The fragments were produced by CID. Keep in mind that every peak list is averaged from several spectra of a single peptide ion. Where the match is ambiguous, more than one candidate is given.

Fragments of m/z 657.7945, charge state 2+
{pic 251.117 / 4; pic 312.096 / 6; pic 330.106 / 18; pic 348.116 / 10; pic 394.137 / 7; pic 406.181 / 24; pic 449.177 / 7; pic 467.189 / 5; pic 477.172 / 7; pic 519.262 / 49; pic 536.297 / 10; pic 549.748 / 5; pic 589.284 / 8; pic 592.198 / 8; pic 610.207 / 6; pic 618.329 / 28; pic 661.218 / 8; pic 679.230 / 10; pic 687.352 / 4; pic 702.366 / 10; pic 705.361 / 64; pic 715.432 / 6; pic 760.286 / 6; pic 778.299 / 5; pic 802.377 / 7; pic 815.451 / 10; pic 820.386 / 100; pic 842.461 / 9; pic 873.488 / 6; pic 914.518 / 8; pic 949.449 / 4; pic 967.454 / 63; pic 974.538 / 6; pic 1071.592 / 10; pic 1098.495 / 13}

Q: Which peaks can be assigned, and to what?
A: 406.181 = y3 | 519.262 = y4 | 618.329 = y5 | 705.361 = y6 | 820.386 = y7 | 967.454 = y8 | 1098.495 = y9 | 549.748 = y9^2 | 348.116 = b3 | 610.207 = b5 | 687.352 = y6-18 | 802.377 = y7-18 | 949.449 = y8-18 | 330.106 = b3-18 | 477.172 = b4-18 | 592.198 = b5-18 | 679.230 = b6-18 | 778.299 = b7-18 | 394.137 = internal-MFD

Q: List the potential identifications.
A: ESMFDSVIC(+57.02)AR
Certainty: 0.99

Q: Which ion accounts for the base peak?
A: At m/z 820.386: y7, corresponding to the last 7 residues (DSVICAR), charge 1+.

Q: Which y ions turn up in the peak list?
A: y3, y4, y5, y6, y7, y8 and y9.

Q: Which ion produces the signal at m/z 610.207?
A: mz=610.207; ion=b5; description=the first 5 residues (ESMFD), charge 1+